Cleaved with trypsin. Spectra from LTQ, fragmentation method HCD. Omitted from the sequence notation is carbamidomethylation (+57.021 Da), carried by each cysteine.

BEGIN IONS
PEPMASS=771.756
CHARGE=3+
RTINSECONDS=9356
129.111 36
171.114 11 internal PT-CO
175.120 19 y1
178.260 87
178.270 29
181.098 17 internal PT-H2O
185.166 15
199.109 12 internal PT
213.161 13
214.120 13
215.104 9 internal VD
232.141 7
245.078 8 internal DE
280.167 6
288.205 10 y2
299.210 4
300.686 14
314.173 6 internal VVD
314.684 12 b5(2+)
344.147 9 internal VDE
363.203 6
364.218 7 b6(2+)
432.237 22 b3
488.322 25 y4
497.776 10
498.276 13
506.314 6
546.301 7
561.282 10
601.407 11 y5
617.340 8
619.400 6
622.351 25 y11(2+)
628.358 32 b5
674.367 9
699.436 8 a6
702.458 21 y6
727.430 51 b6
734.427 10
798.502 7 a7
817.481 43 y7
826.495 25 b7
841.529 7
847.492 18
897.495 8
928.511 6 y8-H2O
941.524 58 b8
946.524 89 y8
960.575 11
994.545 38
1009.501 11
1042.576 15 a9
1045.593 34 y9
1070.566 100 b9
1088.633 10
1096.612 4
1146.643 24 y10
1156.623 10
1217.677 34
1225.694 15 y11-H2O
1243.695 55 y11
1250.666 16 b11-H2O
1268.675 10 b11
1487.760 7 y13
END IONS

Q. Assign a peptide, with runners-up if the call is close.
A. RFQPVVVDEPTVEDTISILR (0.99)

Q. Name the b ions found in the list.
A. b3, b5, b6, b7, b8, b9 and b11.